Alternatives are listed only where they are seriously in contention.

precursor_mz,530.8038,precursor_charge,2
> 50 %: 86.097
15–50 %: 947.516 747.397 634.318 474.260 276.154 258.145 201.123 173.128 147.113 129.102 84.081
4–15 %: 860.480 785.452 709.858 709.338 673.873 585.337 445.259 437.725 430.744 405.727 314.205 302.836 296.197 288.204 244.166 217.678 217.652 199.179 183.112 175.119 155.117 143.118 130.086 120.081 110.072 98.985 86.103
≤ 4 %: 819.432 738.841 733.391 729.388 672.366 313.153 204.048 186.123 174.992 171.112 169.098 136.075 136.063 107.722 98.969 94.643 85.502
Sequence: ISLISRDEK, 99%
Mods: none
Theoretical neutral mass: 1059.5924 Da
Error: +0.6 ppm
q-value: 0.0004
Protein match: PAN2-PAN3 deadenylation complex subunit Pan3 (Pan3, Q640Q5)
Precursor neutral mass: 1059.593 Da
Order not shown by the fragments: S5-D7
Interpreted peaks: 147.113 [y1], 276.154 [y2], 634.318 [y5], 747.397 [y6], 860.480 [y7], 430.744 [y7++], 947.516 [y8], 474.260 [y8++], 201.123 [b2], 314.205 [b3], 785.452 [b7], 129.102 [y1-H2O], 130.086 [y1-NH3], 258.145 [y2-H2O], 729.388 [y6-H2O], 183.112 [b2-H2O], 296.197 [b3-H2O], 173.128 [a2], 84.081 [imm K-NH3], 86.097 [imm L/I]

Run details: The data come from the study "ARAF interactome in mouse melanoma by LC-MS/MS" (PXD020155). Sample species: Mus musculus. Recorded for this sample: strain: NRAS-mutated mouse melanoma cells; material: cultured melanoma cells; medium: HAM F-12 with 10% fetal bovine serum; extract: anti-ARAF immunoprecipitation, on-bead tryptic digest. Protease used: trypsin. Run on Q Exactive HF-X, fragmented with HCD.